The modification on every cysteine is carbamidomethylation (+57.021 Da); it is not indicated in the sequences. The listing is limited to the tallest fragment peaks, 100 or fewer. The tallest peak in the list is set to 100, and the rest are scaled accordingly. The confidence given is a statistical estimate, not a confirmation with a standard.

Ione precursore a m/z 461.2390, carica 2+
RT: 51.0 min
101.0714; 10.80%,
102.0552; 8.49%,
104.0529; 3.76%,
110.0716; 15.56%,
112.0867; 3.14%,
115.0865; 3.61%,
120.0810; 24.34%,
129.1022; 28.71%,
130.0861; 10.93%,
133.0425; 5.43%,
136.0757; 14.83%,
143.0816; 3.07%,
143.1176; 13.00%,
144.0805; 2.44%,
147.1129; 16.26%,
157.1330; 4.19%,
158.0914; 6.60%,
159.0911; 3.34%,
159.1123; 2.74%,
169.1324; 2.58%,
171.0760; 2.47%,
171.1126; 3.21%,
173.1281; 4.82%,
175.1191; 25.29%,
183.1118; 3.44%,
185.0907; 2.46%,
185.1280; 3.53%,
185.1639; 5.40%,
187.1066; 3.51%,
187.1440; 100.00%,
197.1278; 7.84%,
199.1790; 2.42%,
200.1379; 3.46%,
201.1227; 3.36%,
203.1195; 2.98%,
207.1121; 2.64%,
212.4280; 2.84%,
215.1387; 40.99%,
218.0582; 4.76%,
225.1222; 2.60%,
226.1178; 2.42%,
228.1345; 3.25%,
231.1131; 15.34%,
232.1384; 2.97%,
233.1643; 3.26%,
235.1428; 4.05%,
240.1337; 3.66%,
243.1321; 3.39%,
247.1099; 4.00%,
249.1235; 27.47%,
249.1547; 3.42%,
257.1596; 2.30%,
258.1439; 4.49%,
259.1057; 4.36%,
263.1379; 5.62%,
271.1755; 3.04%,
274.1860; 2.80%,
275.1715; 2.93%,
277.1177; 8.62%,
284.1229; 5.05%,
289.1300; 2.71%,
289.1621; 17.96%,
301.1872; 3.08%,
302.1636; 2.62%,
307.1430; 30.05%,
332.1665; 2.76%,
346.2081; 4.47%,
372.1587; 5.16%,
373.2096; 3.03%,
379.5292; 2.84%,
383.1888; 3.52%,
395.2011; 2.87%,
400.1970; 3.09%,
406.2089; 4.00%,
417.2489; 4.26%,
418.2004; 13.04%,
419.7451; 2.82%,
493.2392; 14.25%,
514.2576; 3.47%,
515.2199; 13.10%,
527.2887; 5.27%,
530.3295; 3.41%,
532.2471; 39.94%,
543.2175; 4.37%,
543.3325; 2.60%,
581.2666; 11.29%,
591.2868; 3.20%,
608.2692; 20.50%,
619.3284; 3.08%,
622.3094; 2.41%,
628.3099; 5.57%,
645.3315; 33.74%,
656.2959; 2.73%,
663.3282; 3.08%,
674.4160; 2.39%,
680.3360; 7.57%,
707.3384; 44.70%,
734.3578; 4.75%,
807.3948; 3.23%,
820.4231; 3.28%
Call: TLVDSVCK (confidence 0.99)
Modified residues: only the fixed ones; Share of listed intensity explained: 38%; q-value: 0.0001; Protein match: Transmembrane protein 135 (Tmem135, Q9CYV5); Location: 228-235; Order not shown by the fragments: none
Assigned peaks:
129.1022,y(1)-H2O
130.0861,y(1)-NH3
133.0425,immonium C(cam)
147.1129,y(1)
187.1440,a(2)
197.1278,b(2)-H2O
215.1387,b(2)
289.1300,y(2)-H2O
307.1430,y(2)
406.2089,y(3)
493.2392,y(4)
608.2692,y(5)
707.3384,y(6)
820.4231,y(7)

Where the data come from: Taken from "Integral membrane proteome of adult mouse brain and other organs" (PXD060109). The biological source of the sample is Mus musculus. Conditions of this sample: genotype: wild type; material: spleen; extract: integral membrane fraction (carbonate-extracted); time: adult. Proteins were cut into peptides with trypsin.